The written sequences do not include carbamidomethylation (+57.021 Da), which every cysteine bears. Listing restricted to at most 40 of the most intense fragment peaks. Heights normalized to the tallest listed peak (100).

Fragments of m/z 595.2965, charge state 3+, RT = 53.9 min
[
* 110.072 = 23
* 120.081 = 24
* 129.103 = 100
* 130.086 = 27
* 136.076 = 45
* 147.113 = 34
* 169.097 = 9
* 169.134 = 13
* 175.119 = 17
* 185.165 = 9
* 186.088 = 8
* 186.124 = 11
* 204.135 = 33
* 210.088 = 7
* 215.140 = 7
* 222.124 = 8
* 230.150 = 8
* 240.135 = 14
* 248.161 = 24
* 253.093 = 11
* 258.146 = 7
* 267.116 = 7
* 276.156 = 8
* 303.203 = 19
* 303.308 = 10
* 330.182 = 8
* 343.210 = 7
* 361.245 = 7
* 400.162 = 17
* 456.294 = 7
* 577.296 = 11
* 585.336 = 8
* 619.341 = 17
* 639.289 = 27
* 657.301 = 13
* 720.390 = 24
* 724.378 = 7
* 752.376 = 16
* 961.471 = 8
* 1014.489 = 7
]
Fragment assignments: y1+ +K = 147.113, y2+ +G = 204.135, y3+ +V = 303.203, y7+ = 619.341, y8+ +T = 720.390, y10+ +MY = 1014.489, b2+ +EK = 258.146, b5+ +FDH = 657.301, y1-H2O+ = 129.103, y1-NH3+ = 130.086, y2-H2O+ = 186.124, b2-H2O+ = 240.135, b5-H2O+ = 639.289, b6-H2O+ = 752.376, a2+ = 230.150, internal DH = 253.093, internal FDH = 400.162, immonium H = 110.072, immonium F = 120.081, immonium Y = 136.076
Proposed sequence: EKFDHIMYTGSTAVGK
Reliability: 0.99
Alternatives: none in contention
Elemental formula: C79H122N20O25S | Calculated mass: 1782.8611 Da | Mass error: +3.7 ppm | Share of listed intensity explained: 71% | Bonds covered: 8 of 15 | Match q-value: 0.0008 | Source protein: Aldehyde dehydrogenase, dimeric NADP-preferring (Aldh3a1, P47739) | Residues: 179-194 | Precursor neutral mass: 1782.868 Da | Order taken from the database: E1-K2, F3-H5, M7-Y8, G10-A13

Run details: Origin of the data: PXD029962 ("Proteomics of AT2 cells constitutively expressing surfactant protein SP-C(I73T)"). The sample under study is from Mus musculus. Sample details: strain: C57BL/6J; material: isolated lung alveolar type 2 cells; genotype: Sftpc I73T knock-in with Emc3 deletion in AT2 cells (I73T/CreERT;Emc3 flox/flox). The peptides result from digestion with trypsin. The instrument in this experiment was Q Exactive HF; ions were fragmented by HCD.